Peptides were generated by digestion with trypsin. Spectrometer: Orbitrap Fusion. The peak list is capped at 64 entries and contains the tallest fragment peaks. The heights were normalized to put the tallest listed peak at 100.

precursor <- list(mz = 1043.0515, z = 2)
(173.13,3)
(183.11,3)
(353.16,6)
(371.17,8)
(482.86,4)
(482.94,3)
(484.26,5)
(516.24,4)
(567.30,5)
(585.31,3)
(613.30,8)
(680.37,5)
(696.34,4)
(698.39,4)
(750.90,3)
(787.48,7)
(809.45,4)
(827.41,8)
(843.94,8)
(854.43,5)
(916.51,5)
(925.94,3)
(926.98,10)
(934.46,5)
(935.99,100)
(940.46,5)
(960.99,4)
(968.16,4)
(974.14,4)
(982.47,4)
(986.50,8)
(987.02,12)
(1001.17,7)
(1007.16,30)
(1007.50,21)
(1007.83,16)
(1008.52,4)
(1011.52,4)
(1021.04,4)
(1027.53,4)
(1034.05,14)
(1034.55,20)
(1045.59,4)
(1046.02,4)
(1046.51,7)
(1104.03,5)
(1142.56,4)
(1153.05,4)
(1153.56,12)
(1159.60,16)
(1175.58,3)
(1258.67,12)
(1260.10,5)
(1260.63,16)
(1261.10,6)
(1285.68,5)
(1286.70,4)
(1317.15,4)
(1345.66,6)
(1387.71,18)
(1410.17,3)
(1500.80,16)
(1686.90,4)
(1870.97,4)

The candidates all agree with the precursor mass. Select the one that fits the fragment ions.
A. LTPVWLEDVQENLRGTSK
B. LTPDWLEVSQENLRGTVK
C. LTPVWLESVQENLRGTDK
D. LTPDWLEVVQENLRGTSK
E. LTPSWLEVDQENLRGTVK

Select E (LTPSWLEVDQENLRGTVK). Match counts for b and y ions: 3 for A, 7 for B, 4 for C, 5 for D and 14 for E.

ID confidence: 99%
Fragment matches: 935.99 y16²⁺ | 1034.55 precursor-NH3²⁺ | 1387.71 y12 | 1159.60 y10 | 1500.80 y13 | 1034.05 precursor-H2O²⁺ | 1258.67 y11 | 926.98 y16-H2O²⁺ | 843.94 y14²⁺ | 371.17 int. PSW | 613.30 int. PSWLE | 986.50 y17²⁺ | 787.48 y7 | 353.16 int. PSW-H2O | 484.26 int. PSWL | 680.37 b6-H2O | 567.30 b5-H2O | 916.51 y8 | 960.99 b17-H2O²⁺ | 1142.56 y10-NH3 | 1686.90 y14 | 1870.97 y16 | 698.39 b6 | 585.31 b5 | 750.90 y13²⁺